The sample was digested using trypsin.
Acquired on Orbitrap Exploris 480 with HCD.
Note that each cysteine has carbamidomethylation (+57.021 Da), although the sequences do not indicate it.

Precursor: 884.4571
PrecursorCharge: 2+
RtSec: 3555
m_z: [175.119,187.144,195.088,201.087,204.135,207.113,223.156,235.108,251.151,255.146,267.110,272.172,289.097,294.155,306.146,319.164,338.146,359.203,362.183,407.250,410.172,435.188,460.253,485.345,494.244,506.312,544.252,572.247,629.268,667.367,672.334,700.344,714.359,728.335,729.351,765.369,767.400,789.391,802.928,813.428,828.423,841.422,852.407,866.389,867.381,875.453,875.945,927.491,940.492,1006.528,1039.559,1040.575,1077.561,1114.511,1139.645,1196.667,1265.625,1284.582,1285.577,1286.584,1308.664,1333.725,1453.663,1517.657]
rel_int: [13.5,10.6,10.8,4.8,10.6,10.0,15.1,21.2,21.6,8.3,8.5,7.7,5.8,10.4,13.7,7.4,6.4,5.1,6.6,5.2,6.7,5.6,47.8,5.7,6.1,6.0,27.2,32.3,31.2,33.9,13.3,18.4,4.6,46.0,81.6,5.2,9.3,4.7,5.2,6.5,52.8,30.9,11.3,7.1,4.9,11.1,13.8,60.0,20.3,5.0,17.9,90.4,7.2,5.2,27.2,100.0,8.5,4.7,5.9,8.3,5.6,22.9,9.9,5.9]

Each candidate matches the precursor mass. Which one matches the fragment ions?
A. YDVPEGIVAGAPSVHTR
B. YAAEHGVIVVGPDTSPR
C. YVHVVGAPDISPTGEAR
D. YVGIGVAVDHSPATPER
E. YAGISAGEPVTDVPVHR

Answer: B, YAAEHGVIVVGPDTSPR.

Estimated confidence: 0.99
Annotation:
y1: 175.12
int HG: 195.09
int AE: 201.09
a2: 207.11
b2: 235.11
y2-NH3: 255.15
int EH: 267.11
y2: 272.17
int HGV: 294.16
b3: 306.15
int AEH: 338.15
y3: 359.20
b4: 435.19
y4: 460.25
a5: 544.25
b5: 572.25
b6: 629.27
y13 2+: 667.37
y6: 672.33
a7: 700.34
b7: 728.34
y7: 729.35
y15 2+: 767.40
y16 2+: 802.93
a8: 813.43
y8: 828.42
b8: 841.42
p-H2O 2+: 875.45
p-NH3 2+: 875.95
y9: 927.49
b9: 940.49
b10: 1039.56
y10: 1040.58
y11: 1139.65
y12: 1196.67
b13: 1308.66
y13: 1333.73